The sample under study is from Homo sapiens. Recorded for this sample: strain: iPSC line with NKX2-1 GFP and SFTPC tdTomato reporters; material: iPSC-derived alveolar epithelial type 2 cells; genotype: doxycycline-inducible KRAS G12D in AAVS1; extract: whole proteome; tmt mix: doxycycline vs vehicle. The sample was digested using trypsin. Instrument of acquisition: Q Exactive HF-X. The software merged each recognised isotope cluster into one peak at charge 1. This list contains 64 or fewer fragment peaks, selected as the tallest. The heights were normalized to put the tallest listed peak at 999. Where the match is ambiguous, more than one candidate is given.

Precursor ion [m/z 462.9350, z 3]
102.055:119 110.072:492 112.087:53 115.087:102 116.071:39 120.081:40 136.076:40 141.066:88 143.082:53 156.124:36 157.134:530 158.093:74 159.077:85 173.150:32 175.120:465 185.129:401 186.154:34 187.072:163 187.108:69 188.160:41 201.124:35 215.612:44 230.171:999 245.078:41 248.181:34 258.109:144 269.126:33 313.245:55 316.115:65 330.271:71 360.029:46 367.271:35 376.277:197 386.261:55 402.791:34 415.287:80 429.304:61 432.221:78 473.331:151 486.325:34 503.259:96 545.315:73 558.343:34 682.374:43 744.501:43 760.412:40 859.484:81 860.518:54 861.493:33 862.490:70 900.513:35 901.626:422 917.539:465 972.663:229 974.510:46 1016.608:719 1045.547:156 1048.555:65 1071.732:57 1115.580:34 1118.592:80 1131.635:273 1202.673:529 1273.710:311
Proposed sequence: LAADVGK(+229.16)AGAER
Estimated probability: 0.99
Other possibilities: none
Theoretical neutral mass: 1385.7830 Da
Mass error: +0.1 ppm
Intensity explained: 64%
Cleavages seen: 9 of 11
From protein: ADP/ATP translocase 2 (SLC25A5, P05141)
Location: 141-152
Observed mass: 1385.783 Da
Ion assignments: 175.12: y1; 432.22: y4; 503.26: y5; 860.52: y6; 917.54: y7; 1016.61: y8; 1131.64: y9; 1202.67: y10; 1273.71: y11; 185.13: b2; 158.09: y1-17; 900.51: y7-17; 157.13: a2; 115.09: internal AA-28; 143.08: internal AA; 159.08: internal AD-28; 187.07: internal AD; 258.11: internal AAD; 415.29: internal GK(+229.16); 429.30: internal K(+229.16)A; 486.33: internal GK(+229.16)A; 102.06: E immonium; 112.09: R-17 immonium; 230.17: cleaved tag